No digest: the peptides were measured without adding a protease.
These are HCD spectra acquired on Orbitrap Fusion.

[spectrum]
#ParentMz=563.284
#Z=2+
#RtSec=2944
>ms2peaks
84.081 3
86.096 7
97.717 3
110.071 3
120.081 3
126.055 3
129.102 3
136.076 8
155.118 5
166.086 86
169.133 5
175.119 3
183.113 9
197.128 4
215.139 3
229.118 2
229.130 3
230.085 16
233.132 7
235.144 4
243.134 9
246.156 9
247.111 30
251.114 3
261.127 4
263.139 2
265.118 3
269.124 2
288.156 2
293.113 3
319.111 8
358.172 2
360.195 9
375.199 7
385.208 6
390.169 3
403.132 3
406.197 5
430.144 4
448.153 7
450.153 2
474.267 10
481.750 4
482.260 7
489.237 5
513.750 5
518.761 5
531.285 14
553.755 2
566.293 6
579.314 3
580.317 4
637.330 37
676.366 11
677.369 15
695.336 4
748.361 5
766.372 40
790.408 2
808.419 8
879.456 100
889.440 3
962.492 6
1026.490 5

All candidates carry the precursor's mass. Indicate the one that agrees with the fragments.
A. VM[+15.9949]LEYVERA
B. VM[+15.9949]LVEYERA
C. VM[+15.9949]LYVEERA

Chosen: A (VM[+15.9949]LEYVERA). Matching the b and y ions to the spectrum gives 12 for A, 9 for B and 9 for C.

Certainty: high
Ions assigned: immonium L/I at 86.096; immonium Y at 136.076; b2-64 at 183.113; internal-LE-28 at 215.139; internal-VE at 229.118; y2-17 at 229.130; internal-M[+15.9949]L-28 at 233.132; internal-YV-28 at 235.144; internal-LE at 243.134; y2 at 246.156; b2 at 247.111; internal-M[+15.9949]L at 261.127; internal-YV at 263.139; internal-EY-28 at 265.118; internal-EY at 293.113; y3-17 at 358.172; b3 at 360.195; y3 at 375.199; internal-M[+15.9949]LE at 390.169; internal-LEY at 406.197; y4 at 474.267; y8-64(2+) at 481.750; b4 at 489.237; y8(2+) at 513.750; b8(2+) at 518.761; prec-64(2+) at 531.285; y5 at 637.330; y6-18 at 748.361; y6 at 766.372; y7 at 879.456; y8-64 at 962.492; y8 at 1026.490